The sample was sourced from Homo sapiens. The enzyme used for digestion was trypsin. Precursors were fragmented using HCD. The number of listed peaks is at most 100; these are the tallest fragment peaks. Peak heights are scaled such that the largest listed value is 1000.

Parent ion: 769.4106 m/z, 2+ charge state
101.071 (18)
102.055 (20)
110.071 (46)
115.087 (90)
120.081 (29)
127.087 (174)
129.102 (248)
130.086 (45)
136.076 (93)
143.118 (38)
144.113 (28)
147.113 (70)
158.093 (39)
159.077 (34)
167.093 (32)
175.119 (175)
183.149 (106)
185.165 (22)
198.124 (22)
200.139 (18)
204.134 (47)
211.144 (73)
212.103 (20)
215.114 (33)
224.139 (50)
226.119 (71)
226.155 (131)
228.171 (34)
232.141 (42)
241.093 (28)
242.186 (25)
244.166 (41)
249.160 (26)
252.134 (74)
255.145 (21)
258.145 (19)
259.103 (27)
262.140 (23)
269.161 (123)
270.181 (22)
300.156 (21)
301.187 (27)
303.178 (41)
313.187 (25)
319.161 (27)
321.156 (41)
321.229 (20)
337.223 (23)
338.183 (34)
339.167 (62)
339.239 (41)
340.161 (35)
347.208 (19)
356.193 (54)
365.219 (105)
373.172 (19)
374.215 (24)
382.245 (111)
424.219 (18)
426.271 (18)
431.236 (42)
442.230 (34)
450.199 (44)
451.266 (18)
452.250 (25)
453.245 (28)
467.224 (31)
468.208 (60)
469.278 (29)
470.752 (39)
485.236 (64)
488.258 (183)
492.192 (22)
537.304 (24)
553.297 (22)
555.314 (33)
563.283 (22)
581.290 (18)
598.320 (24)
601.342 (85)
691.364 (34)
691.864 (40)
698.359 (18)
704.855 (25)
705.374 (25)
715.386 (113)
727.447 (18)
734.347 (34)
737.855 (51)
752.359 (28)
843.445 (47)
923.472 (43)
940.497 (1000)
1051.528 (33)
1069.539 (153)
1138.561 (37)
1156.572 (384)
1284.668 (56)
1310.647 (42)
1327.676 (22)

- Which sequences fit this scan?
  [+43.0058]-LPKSEPQNLGGAAGR [99%]

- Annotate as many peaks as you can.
  y10 940.497, y12 1156.572, a1 129.102, y6 488.258, y1 175.119, y11 1069.539, a2 226.155, y8 715.386, b3 382.245, b3-NH3 365.219, y7 601.342, internal-PQ 226.119, y13 1284.668, internal-QNL 356.193, y9 843.445, y10-NH3 923.472, y5 431.236, y2 232.141, y3 303.178, y14++ M+1 691.864, y10++ 470.752, y1-NH3 158.093, y12-H2O 1138.561, internal-PQN 340.161, y14++ 691.364, internal-PKSE 442.230, y11-H2O 1051.528, y2-NH3 215.114, b4 469.278, internal-PQNL 453.245, internal-PKS 313.187, b4-NH3 452.250, y4 374.215, b5 598.320, internal-PQ-CO 198.124, immonium E 102.055, y8-NH3 698.359, immonium Q 101.071, b5-NH3 581.290, b4-H2O 451.266

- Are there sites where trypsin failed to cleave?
  1 found, after K3.

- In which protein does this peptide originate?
  Ras-related protein Rab-5B (RAB5B, P61020), residues 181 to 195.

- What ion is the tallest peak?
  For m/z 940.497, the assignment is y10: the last 10 residues (PQNLGGAAGR), charge 1+.

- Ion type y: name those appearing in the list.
  y1, y2, y3, y4, y5, y6, y7, y8, y9, y10, y11, y12, y13 and y14.